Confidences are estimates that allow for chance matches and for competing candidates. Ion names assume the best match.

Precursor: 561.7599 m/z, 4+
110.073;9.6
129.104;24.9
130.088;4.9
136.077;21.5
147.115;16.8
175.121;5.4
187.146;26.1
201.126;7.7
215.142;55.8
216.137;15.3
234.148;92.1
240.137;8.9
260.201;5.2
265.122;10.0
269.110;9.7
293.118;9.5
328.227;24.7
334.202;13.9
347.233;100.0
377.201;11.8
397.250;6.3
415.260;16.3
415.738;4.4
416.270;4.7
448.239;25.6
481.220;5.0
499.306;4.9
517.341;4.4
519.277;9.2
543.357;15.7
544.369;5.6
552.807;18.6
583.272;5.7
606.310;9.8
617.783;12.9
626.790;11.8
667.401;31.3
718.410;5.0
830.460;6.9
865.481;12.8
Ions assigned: [(448.24, "y4"), (617.78, "b12-H2O++"), (626.79, "b12++"), (377.20, "y3"), (606.31, "y6"), (269.11, "b2"), (110.07, "imm(H)"), (519.28, "y5"), (583.27, "b11++"), (175.12, "y1"), (481.22, "b9++")]
Interpretation: HMLVDGHGNFGSVDGDSAAAMR (strong, 90%)
Calculated mass: 2242.9848 Da; Mass error: +11.4 ppm; Share of listed intensity explained: 17%; Residues the ladder does not order: H1-M2, L3-N9, F10-G11, V13-D16, A20-M21

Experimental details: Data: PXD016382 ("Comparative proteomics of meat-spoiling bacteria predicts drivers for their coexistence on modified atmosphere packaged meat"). The sample: material: bacterial cells; medium: meat simulation medium; time: exponential growth phase. Proteins were proteolysed with trypsin. Setup: Q Exactive HF-X, HCD.